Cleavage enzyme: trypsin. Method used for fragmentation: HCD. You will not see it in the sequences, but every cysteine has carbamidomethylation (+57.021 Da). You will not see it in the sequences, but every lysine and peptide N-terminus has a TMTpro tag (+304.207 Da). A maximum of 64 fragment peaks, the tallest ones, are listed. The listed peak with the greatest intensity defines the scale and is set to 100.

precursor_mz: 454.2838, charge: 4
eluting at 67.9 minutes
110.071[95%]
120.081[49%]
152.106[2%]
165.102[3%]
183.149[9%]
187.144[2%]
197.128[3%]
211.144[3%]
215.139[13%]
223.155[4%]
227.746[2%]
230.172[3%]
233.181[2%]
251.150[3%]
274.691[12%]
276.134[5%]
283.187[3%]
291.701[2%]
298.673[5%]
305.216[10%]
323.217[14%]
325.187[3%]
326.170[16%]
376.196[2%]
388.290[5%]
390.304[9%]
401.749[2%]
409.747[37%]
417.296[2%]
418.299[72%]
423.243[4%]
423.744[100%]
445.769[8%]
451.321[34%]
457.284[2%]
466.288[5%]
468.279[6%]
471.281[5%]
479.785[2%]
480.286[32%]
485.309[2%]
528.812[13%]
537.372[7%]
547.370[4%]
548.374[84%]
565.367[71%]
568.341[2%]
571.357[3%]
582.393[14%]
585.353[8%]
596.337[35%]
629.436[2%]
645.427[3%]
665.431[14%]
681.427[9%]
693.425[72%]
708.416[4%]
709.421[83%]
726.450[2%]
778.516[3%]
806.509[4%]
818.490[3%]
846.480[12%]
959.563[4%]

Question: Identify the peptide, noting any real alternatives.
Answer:
1. YQIHIPLPPK	99%

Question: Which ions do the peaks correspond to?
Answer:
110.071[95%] imm(H)
120.081[49%] ?
152.106[2%] ?
165.102[3%] ?
183.149[9%] int. IP-CO
187.144[2%] ?
197.128[3%] ?
211.144[3%] int. IP
215.139[13%] ?
223.155[4%] int. IH-CO
227.746[2%] ?
230.172[3%] ?
233.181[2%] ?
251.150[3%] int. IH
274.691[12%] y2++
276.134[5%] ?
283.187[3%] ?
291.701[2%] ?
298.673[5%] ?
305.216[10%] tag ion
323.217[14%] y3++
325.187[3%] ?
326.170[16%] ?
376.196[2%] ?
388.290[5%] ?
390.304[9%] ?
401.749[2%] ?
409.747[37%] ?
417.296[2%] ?
418.299[72%] ?
423.243[4%] ?
423.744[100%] b4++
445.769[8%] ?
451.321[34%] y1+
457.284[2%] ?
466.288[5%] ?
468.279[6%] b1+
471.281[5%] b5-H2O++
479.785[2%] ?
480.286[32%] b5++
485.309[2%] ?
528.812[13%] b6++
537.372[7%] ?
547.370[4%] ?
548.374[84%] y2+
565.367[71%] ?
568.341[2%] a2+
571.357[3%] ?
582.393[14%] ?
585.353[8%] b7++
596.337[35%] b2+
629.436[2%] ?
645.427[3%] y3+
665.431[14%] ?
681.427[9%] a3+
693.425[72%] ?
708.416[4%] ?
709.421[83%] b3+
726.450[2%] ?
778.516[3%] ?
806.509[4%] ?
818.490[3%] a4+
846.480[12%] b4+
959.563[4%] b5+